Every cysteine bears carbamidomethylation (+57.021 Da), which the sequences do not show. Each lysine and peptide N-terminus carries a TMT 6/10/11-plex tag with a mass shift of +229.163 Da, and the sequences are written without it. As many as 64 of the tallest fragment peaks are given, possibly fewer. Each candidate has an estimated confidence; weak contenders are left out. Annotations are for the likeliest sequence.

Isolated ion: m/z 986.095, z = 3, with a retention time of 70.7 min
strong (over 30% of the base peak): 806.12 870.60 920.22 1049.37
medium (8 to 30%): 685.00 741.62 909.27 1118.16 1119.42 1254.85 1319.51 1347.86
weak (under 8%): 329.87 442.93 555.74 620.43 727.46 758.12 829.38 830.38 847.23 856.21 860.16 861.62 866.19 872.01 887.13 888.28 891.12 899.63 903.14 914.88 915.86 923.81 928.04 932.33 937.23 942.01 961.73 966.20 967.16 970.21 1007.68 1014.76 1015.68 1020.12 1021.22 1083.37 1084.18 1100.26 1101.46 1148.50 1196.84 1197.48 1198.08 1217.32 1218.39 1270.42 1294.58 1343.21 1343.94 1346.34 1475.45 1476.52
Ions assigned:
- y7, 860.16
- y9 +EE, 1118.16
- y10 +V, 1217.32
- y11 +E, 1346.34
- y12 +E, 1475.45
- b4++, 442.93
- b7++ +PEE, 620.43
- b8++ +E, 685.00
- b9++ +I, 741.62
- b10++ +E, 806.12
- b11++ +E, 870.60
- b12++ +V, 920.22
- b14++ +EE, 1049.37
- b17++ +S(ph)ED, 1254.85
- b18++ +E, 1319.51
- b19++ +G, 1347.86
- y8-H3PO4, 891.12
- y9-H2O, 1100.26
- y10-H3PO4, 1119.42
- b16-H3PO4++, 1148.50
- b18-H3PO4++, 1270.42
- a3, 727.46
- y9-H2O isotope, 1101.46
- y10 isotope, 1218.39
- y12 isotope, 1476.52
Assignment: KAPEPEEEIEEVEES(ph)EDEGED (confidence 0.99)
Calculated mass: 2955.2687 Da
Cleavages seen: 11 of 20
Protein match: Zinc finger CCHC-type and RNA-binding motif-containing protein 1 (ZCRB1, Q8TBF4)
Position in protein: 141-161
Measured neutral mass: 2955.263 Da
Order not shown by the fragments: K1-E4, P5-E7, S15-D17, E20-D21

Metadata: The sample was prepared from Homo sapiens. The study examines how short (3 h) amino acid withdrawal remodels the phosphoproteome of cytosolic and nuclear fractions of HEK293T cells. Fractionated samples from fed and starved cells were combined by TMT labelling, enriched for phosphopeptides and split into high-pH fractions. Nuclear/cytosolic fractionation; LysC/trypsin digestion, TMT labelling and pooling, Fe-NTA phosphopeptide enrichment, high-pH reversed-phase fractionation (6 fractions); nanoLC on Accucore150 C18, Orbitrap Fusion Lumos, SPS-MS3 TMT. Conditions of this sample: strain: HEK293T; material: cells; extract: phosphopeptide enrichment (Fe-NTA); fraction: 1. Proteolytic enzyme: trypsin. The instrument in this experiment was Orbitrap Fusion Lumos; ions were fragmented by CID. Expect fragment mass errors of up to 0.5 m/z.